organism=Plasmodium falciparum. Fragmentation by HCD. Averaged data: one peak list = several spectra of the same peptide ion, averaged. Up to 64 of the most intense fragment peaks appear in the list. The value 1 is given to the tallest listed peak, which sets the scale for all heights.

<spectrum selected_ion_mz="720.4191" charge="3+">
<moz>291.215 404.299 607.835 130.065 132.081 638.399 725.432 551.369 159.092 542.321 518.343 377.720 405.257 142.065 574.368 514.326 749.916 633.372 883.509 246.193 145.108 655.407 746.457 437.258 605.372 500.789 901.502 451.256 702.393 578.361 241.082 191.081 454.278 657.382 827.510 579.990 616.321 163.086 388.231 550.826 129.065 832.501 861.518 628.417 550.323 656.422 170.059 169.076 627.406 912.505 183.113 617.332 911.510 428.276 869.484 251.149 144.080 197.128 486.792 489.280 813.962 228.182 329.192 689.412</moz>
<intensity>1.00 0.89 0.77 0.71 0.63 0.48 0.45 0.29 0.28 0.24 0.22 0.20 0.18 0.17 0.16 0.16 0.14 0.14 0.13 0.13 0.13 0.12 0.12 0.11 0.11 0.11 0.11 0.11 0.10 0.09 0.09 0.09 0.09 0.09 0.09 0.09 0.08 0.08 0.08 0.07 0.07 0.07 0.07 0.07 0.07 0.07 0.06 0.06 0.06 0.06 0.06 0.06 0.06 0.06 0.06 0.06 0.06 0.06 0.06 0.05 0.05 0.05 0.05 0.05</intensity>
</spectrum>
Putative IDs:
- [iTRAQ4plex]-IRNEPFVVDILNSLNK[iTRAQ4plex] [99%]
Modified residues: an iTRAQ 4-plex tag on the N-terminus and an iTRAQ 4-plex tag on K16; Theoretical neutral mass: 2158.2354 Da; Explained intensity: 33%; Bonds covered: 11 of 15
Peaks accounted for:
whole tag: 145.11
y1: 291.22
b4++: 329.19
b5++: 377.72
y2-NH3: 388.23
y2: 405.26
b6++: 451.26
b7++: 500.79
y3: 518.34
b8++: 550.32
b8++ M+1: 550.83
y4: 605.37
b9++: 607.84
b4: 657.38
y5-NH3: 702.39
y6: 832.50
b14-NH3++: 869.48
b6: 901.50